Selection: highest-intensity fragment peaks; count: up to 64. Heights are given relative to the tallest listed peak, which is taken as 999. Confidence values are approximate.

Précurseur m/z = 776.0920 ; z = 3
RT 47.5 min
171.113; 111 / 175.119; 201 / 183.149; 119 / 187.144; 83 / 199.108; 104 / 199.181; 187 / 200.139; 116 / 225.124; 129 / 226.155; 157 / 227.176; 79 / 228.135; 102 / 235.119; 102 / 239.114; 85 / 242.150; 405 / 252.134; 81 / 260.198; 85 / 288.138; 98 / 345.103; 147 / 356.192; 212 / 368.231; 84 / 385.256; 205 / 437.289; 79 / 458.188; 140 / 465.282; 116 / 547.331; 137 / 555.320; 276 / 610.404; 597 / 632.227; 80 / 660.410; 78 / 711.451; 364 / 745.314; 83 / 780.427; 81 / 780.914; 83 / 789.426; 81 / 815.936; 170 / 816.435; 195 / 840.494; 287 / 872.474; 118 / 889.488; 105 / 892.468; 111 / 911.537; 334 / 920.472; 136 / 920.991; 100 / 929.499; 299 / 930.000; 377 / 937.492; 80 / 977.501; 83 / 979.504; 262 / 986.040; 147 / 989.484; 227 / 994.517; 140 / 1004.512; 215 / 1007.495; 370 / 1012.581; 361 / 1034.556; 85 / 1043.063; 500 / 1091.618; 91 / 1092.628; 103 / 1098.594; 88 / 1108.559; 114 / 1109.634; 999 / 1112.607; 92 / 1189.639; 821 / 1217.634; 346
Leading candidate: unassigned
Measured neutral mass: 2325.254 Da

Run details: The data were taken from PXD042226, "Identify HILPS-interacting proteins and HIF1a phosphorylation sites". Source organism: Homo sapiens. For digestion, trypsin was used. Fragmentation was carried out by HCD, with Q Exactive as the instrument.